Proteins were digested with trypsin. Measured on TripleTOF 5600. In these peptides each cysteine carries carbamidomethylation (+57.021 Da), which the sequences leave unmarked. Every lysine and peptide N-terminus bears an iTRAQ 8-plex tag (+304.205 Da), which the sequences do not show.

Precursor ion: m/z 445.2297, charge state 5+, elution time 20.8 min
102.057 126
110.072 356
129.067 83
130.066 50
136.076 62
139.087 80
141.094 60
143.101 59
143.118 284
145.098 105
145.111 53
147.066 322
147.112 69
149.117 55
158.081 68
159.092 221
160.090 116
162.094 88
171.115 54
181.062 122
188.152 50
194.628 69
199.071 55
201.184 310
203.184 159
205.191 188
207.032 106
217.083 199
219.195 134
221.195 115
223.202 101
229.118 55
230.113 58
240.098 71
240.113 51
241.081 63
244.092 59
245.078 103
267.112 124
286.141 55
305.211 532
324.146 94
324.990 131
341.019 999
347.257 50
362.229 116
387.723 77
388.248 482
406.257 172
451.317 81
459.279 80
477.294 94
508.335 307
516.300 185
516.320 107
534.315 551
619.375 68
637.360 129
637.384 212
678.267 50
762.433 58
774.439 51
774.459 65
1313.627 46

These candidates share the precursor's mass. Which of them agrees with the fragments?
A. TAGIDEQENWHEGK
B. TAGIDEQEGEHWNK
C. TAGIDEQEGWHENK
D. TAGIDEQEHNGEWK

A
Looking at matched b and y ions, we get 9 for A, 5 for B, 5 for C and 5 for D.

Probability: 99%
Peak labels: y1 451.32, y2 508.34, y3 637.38, y4 774.44, y4²⁺ 387.72, b1 406.26, b2 477.29, b3 534.32, b5 762.43, y3-H2O 619.38, b2-H2O 459.28, b3-H2O 516.30, int. GID 286.14, immonium H 110.07, immonium W 159.09, intact tag 305.21